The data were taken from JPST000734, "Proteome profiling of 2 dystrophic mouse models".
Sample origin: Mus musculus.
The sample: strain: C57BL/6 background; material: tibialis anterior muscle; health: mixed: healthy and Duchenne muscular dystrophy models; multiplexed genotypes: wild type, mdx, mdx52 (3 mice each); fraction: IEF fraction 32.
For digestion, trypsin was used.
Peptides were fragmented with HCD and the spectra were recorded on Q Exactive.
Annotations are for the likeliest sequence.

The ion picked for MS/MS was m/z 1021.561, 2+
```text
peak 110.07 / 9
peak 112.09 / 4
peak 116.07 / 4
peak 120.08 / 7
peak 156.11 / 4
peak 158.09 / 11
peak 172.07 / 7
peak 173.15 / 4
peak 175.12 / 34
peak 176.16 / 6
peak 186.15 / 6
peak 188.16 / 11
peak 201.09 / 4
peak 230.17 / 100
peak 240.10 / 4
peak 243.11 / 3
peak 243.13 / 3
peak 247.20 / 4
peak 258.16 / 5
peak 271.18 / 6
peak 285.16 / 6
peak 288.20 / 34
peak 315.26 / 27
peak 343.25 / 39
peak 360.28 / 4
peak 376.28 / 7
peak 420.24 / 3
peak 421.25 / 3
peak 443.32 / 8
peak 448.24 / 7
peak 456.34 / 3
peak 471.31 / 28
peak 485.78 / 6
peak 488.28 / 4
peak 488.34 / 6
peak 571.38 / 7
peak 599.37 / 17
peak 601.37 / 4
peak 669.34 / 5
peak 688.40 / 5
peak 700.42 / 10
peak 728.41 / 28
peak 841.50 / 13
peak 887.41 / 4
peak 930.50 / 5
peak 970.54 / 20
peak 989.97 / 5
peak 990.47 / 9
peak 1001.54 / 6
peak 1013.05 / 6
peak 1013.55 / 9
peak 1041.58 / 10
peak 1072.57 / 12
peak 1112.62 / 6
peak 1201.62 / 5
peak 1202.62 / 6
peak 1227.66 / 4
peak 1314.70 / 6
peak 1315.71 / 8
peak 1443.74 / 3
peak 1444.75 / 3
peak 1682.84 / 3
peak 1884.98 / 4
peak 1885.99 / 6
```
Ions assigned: imm R-17 112.09, y1-17 158.09, y1 175.12, EA internal 201.09, tag ion 230.17, NQ internal 243.11, EL internal 243.13, y2-17 271.18, y2 288.20, a1 315.26, b1 343.25, a2 443.32, b2 471.31, y4 488.28, a3 571.38, b3 599.37, y5 601.37, y6 688.40, a4 700.42, b4 728.41, b5 841.50, y8 930.50, b6 970.54, y9 1001.54, p-17^2+ 1013.05, p-17^2+ isotope 1013.55, b7 1041.58, y10 1072.57, b8 1112.62, y11 1201.62, y11 isotope 1202.62, y12 1314.70, y12 isotope 1315.71, y13 1443.74, y13 isotope 1444.75, y15-17 1682.84
Putative peptide: (+229.16)-LQQELEAANQSLAELR
Confidence: 0.99
Other candidates: none found
Mods: a TMT 6/10/11-plex tag on the N-terminus
Chemical formula: C84[13C]4H149N24[15N]O30
Theoretical neutral mass: 2041.1007 Da
Matched intensity: 77%
Bond coverage: 13 of 15
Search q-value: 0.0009
Species: Mus musculus
Observed mass: 2041.107 Da
Order not fixed by the main ion series: N9-Q10, A13-E14